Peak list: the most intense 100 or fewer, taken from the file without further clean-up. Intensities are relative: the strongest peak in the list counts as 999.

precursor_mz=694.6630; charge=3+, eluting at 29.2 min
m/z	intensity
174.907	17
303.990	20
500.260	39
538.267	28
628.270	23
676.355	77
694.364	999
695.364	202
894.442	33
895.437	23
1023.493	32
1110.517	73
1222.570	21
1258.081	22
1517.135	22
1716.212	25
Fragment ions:
m/z 894.442: y7+
m/z 1023.493: y8+ +E
m/z 1110.517: y9+ +S
Interpretation: QLHHEAQQSEGEQNYRK
Assignment confidence: uncertain
Neutral mass: 2080.967 Da

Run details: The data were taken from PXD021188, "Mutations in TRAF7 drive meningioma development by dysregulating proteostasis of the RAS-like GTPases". Sample: Homo sapiens. Sample details: material: primary meningeal cells; extract: tryptic digest, total proteome. Proteolytic enzyme: trypsin. Source instrument: Q Exactive HF.